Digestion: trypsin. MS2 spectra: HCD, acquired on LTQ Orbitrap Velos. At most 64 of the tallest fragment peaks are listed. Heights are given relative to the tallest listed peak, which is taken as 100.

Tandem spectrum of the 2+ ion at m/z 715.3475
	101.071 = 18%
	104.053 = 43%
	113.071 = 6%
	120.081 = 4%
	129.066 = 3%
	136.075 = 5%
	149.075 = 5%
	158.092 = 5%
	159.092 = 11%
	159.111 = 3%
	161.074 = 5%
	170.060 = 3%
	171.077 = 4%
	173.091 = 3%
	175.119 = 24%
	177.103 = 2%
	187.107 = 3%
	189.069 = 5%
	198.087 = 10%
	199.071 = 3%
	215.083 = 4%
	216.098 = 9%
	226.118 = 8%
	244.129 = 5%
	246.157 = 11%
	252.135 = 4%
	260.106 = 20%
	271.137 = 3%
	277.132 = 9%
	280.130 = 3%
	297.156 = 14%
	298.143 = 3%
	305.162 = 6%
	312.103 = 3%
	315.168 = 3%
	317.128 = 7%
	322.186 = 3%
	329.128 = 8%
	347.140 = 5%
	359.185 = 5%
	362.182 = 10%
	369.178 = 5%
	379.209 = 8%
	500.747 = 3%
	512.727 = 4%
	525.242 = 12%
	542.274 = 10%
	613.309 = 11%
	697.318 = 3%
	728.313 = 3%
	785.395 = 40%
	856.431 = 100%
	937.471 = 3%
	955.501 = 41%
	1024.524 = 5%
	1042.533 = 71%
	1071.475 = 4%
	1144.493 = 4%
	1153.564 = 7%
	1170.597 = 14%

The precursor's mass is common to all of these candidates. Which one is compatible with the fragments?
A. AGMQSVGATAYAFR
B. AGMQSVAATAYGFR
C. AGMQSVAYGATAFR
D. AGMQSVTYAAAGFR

B; AGMQSVAATAYGFR.

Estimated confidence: near certain, 99%
Interpreted peaks:
856.43	y8
1042.53	y10
104.05	Imm-M
955.50	y9
785.40	y7
175.12	y1
260.11	b3
101.07	a2
1170.60	y11
297.16	internal QSV-H2O
525.24	y4-NH3
613.31	y5
362.18	y3-NH3
198.09	internal QS-H2O
542.27	y4
216.10	internal QS
329.13	internal MQS-H2O
379.21	y3
226.12	internal AAT-H2O
1153.56	y11-NH3
317.13	internal GMQ
305.16	y2-NH3
161.07	internal GM-CO
1024.52	y10-H2O
244.13	internal AAT
189.07	internal GM
136.08	Imm-Y
158.09	y1-NH3
347.14	internal MQS
120.08	Imm-F
173.09	internal AT
129.07	b2
315.17	internal QSV
187.11	internal SV
322.19	y2
159.11	internal SV-CO